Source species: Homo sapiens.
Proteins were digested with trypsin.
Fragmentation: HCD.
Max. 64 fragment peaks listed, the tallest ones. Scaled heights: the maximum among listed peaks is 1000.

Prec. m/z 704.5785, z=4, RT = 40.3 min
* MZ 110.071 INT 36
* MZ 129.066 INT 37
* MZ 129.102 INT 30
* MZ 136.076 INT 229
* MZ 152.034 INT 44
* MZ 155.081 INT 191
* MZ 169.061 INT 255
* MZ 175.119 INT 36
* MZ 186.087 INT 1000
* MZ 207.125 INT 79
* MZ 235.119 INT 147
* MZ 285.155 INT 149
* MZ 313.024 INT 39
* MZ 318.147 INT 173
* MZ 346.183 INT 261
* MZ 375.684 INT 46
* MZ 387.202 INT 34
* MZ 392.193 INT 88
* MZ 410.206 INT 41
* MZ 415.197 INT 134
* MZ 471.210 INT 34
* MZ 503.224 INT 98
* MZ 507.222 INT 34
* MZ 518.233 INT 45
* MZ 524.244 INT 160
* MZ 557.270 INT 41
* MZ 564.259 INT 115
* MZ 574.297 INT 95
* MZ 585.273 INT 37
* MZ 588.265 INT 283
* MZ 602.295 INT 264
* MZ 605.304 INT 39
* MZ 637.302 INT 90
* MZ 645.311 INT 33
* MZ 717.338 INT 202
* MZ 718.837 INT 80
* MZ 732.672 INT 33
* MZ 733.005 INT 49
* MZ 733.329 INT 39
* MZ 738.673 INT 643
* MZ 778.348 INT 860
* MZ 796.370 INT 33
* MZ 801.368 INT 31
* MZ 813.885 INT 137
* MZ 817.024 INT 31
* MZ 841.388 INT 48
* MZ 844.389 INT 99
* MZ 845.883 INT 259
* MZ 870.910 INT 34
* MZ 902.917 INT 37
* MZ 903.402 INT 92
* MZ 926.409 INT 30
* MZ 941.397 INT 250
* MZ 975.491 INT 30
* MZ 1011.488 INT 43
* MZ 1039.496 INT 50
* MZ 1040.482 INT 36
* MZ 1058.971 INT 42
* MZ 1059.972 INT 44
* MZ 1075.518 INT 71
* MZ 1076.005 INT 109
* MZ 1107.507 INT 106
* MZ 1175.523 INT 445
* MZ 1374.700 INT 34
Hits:
1. GQVPGYPPSQNPGM[Oxidation]TLPHYPYGDGNR (90%)
Calculated mass: 2814.2820 Da | Precursor error: +1.0 ppm | Organism: Homo sapiens | Order taken from the database: G1-Q2, P4-Y6, P8-Q10, P12-L16, P17-H18, P20-Y21, G22-D23, G24-N25
Assignments:
immonium H	110.071
immonium Y	136.076
internal PG	155.081
b2-17	169.061
y1	175.119
b2	186.087
internal PH-28	207.125
internal PH	235.119
b3	285.155
internal PGY	318.147
y3	346.183
internal PPSQ	410.206
internal PGYP	415.197
y8^2	471.210
y5	518.233
internal PPSQN	524.244
y15^3	564.259
a6	574.297
y10^2	588.265
b6	602.295
y20^3	738.673
y7	778.348
y15-64^2	813.885
y23^3	844.389
y15^2	845.883
b10	1011.488
y19^2	1058.971
y20^2	1107.507
y10	1175.523